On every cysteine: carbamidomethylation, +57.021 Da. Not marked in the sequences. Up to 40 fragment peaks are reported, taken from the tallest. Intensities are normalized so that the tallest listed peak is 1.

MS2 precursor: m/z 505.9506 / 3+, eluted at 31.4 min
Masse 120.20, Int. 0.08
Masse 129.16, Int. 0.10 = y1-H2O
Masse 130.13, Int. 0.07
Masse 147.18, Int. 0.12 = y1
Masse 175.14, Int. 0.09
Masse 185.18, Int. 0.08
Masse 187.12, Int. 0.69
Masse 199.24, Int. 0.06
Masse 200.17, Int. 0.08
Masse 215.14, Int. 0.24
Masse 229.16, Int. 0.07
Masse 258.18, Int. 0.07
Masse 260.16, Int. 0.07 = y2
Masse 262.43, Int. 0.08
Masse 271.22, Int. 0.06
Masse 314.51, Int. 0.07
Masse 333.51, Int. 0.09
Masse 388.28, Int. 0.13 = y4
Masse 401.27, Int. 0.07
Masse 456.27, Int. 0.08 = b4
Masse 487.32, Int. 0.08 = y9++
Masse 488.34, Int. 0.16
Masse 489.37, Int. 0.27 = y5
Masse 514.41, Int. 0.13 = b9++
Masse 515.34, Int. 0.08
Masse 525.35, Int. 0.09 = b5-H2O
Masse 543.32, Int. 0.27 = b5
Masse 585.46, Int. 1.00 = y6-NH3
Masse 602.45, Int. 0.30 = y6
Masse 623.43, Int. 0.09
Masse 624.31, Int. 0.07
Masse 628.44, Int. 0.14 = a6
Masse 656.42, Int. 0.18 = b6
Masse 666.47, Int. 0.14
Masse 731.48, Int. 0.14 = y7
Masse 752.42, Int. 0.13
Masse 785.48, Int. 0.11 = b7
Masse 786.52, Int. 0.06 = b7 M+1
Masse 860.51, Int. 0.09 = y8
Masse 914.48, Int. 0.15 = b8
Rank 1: IRGESIEEITGAIK
Estimated probability: 0.99
Could also be: none close
Modifications: none; Formula: C65H114N18O23; Calculated mass: 1514.8304 Da; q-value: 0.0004; From protein: Anthranilate phosphoribosyltransferase (trpD, P57367); Protein positions: 45-58; Residues the ladder does not order: I1-E4, G11-A12

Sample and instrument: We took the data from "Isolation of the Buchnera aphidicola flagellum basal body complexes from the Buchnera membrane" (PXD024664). Origin (species): Buchnera aphidicola str. APS (Acyrthosiphon pisum). Recorded for this sample: strain: APS (symbiont of Acyrthosiphon pisum); material: Buchnera cells isolated from pea aphids; host: Acyrthosiphon pisum line LSR1, 4th instar. The protease used was trypsin. Spectra were acquired on Orbitrap Fusion. Expect fragment mass errors of up to 0.5 m/z.